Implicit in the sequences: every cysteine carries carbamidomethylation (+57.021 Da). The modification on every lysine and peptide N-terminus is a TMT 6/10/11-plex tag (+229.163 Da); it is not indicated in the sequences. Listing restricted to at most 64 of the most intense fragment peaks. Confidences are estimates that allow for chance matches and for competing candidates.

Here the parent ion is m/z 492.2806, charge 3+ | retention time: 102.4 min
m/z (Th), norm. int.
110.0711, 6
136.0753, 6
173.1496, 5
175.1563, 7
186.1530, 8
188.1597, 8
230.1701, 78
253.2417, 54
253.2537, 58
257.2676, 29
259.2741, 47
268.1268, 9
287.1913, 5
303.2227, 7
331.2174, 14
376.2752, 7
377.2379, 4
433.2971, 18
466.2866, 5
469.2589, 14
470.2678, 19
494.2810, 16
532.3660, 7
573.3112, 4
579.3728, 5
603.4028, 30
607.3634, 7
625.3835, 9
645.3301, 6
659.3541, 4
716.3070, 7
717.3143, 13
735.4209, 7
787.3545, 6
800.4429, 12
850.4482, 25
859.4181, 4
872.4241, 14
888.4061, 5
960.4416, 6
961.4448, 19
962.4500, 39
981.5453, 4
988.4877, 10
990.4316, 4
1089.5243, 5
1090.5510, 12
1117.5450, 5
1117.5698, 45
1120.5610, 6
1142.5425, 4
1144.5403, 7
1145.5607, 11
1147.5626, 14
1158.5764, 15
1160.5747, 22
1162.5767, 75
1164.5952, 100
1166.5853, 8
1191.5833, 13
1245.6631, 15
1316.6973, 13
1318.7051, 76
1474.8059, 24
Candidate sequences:
#1 TYIQDAVGK + a sodium ion in place of a proton (+21.982 Da) (site open) - 75%
Measured neutral mass: 1473.820 Da
Annotation:
m/z 136.0753: imm. Y
m/z 230.1701: cleaved tag
m/z 303.2227: a1
m/z 331.2174: b1
m/z 376.2752: y1
m/z 433.2971: y2
m/z 466.2866: a2
m/z 494.2810: b2
m/z 532.3660: y3
m/z 579.3728: a3
m/z 603.4028: y4
m/z 607.3634: b3
m/z 735.4209: b4
m/z 872.4241: b5
m/z 981.5453: y7

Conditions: Species sampled: Mytilus galloprovincialis. The digest was prepared with trypsin. Instrument used: LTQ Orbitrap Elite.